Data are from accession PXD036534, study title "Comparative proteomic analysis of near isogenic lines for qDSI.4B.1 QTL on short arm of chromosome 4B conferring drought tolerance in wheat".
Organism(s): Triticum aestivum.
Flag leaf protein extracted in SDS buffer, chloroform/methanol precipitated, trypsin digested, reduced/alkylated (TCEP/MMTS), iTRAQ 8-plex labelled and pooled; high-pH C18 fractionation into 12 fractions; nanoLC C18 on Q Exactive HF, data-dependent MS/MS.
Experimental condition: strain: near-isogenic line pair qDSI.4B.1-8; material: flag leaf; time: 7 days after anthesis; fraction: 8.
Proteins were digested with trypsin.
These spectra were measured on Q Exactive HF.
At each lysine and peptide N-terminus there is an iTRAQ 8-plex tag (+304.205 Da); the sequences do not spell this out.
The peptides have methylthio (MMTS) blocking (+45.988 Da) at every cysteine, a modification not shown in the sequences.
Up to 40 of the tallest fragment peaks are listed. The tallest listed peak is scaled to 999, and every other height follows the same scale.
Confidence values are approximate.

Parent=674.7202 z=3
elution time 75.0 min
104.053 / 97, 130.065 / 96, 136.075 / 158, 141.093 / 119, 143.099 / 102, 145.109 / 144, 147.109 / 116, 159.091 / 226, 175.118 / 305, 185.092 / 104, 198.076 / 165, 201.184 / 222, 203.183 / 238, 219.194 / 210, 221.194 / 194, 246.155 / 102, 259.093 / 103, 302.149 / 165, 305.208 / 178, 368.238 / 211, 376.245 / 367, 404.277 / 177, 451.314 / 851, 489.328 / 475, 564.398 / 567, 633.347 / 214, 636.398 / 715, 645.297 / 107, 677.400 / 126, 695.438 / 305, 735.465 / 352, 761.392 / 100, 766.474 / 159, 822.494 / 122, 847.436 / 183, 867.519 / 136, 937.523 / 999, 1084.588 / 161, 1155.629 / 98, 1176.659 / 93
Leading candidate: ALFVSDFATAMIK
Probability correct: 99%
Runners-up: nothing close
Elemental formula: C80[13C]14H152N20[15N]2O24S
Intensity explained: 58%
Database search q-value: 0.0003
Neutral mass: 2021.139 Da
Stretches of unproven order: none
Assigned peaks:
m/z 104.053: immonium M
m/z 305.208: intact tag
m/z 376.245: b1
m/z 451.314: y1
m/z 489.328: b2
m/z 564.398: y2
m/z 636.398: b3
m/z 695.438: y3
m/z 735.465: b4
m/z 766.474: y4
m/z 822.494: b5
m/z 867.519: y5
m/z 937.523: b6
m/z 1084.588: b7
m/z 1155.629: b8